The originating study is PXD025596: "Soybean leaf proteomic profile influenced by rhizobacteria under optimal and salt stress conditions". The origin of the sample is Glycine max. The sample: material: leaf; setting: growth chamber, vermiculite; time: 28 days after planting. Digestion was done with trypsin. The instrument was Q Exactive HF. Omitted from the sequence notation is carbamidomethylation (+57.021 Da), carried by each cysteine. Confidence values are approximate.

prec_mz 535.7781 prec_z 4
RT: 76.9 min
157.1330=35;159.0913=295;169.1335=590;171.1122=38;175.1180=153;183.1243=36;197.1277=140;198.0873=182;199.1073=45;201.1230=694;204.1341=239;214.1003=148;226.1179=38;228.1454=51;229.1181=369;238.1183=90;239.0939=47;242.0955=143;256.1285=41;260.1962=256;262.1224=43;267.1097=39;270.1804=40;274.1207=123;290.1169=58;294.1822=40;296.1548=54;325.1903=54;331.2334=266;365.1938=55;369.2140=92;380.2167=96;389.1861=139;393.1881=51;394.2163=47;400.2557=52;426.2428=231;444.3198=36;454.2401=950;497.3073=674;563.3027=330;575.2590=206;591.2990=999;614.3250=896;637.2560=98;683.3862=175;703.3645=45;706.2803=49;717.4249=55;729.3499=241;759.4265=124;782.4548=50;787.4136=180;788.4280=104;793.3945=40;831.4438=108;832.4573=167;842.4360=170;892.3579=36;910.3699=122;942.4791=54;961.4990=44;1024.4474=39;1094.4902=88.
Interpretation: RAPEHPVPTGHEDSWIALK (firm)
Chemical formula: C96H146N28O28
Calculated monoisotopic mass: 2139.0861 Da
Mass error: -1.3 ppm
Bonds covered: 10 of 18
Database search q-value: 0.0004
From protein: Alpha/beta hydrolase fold-3 domain-containing protein (LOC100800733, I1JEV6)
Location: 192-210
Taxon: Glycine max
Observed mass: 2139.083 Da
Labelled peaks:
* 159.0913 = imm(W)
* 228.1454 = b2
* 238.1183 = int. PTG-H2O
* 256.1285 = int. PTG
* 260.1962 = y2
* 294.1822 = int. PVP
* 296.1548 = b5++
* 331.2334 = y3
* 393.1881 = int. PTGH
* 394.2163 = b7++
* 426.2428 = a4
* 444.3198 = y4
* 454.2401 = b4
* 563.3027 = a5
* 591.2990 = b5
* 637.2560 = int. PTGHED
* 717.4249 = y6
* 759.4265 = a7
* 787.4136 = b7
* 832.4573 = y7
* 961.4990 = y8